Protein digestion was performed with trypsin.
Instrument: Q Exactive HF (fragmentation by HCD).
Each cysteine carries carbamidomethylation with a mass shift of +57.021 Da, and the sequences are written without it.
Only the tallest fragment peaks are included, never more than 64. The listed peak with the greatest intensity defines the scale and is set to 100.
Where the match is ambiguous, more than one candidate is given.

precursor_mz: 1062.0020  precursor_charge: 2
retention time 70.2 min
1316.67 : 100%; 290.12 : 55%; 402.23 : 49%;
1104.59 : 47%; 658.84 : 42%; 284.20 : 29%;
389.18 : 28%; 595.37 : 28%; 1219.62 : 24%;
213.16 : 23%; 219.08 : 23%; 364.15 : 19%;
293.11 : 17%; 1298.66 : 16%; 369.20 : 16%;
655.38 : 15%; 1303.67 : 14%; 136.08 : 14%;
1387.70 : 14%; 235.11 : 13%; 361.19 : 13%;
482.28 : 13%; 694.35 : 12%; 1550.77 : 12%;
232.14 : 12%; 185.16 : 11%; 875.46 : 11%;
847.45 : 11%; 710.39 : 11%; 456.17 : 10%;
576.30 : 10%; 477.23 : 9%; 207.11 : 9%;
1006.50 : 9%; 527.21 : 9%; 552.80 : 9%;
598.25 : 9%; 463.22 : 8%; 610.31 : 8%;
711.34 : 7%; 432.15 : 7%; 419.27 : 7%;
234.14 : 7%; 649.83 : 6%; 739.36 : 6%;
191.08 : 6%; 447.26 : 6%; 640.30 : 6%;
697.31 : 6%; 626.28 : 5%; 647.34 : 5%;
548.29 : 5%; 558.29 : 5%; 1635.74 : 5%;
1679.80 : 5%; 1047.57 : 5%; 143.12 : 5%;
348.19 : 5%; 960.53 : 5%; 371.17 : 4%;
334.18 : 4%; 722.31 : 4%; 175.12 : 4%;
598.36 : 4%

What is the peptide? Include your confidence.
SMAVVGCDPSIMGYGPVPASK (prob. 0.99)

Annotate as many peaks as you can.
234.14 (y2 +SK) | 402.23 (y4 +PA) | 598.36 (y6 +PV) | 655.38 (y7 +G) | 875.46 (y9 +GY) | 1006.50 (y10 +M) | 1303.67 (y13 +PSI) | 1635.74 (y16 +GCD) | 219.08 (b2 +SM) | 290.12 (b3 +A) | 389.18 (b4 +V) | 371.17 (b4-H2O) | 191.08 (a2) | 361.19 (a4) | 432.15 (VGCD internal) | 136.08 (imm Y)

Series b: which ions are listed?
b2, b3 and b4.

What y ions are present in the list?
y2, y4, y6, y7, y9, y10, y13 and y16.

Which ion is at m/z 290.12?
The ion b3 gives the peak at m/z 290.12; it corresponds to the first 3 residues (SMA), charge 1+.